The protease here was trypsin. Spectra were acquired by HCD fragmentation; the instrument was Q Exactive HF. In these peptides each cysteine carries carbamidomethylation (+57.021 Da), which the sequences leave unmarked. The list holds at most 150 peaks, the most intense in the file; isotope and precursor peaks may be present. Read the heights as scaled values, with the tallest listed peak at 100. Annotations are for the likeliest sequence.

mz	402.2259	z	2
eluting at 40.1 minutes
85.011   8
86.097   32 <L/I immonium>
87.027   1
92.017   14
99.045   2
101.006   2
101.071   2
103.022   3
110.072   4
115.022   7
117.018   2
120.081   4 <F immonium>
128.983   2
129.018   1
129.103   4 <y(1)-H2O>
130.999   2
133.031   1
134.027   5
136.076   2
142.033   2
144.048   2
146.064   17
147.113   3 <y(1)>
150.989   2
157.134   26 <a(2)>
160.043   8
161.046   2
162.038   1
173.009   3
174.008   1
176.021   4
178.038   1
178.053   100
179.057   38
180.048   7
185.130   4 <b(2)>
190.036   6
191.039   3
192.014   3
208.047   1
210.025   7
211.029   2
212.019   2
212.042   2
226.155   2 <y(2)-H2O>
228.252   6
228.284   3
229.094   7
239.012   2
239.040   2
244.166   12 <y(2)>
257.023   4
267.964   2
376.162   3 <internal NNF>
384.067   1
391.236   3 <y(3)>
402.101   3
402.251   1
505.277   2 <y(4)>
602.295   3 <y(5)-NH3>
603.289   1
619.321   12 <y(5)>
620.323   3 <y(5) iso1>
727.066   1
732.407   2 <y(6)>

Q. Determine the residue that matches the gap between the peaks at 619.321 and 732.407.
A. Subtraction gives 113.086, which matches the residue mass of leucine or isoleucine (L/I) (113.084).

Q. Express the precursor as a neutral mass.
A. Take the m/z, subtract 1.00728, multiply what remains by 2, and you get 802.437 Da.

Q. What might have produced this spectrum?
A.
* ALNNFPK - 99%

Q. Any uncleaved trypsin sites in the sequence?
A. No site was missed.

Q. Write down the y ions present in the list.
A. y1, y2, y3, y4, y5 and y6.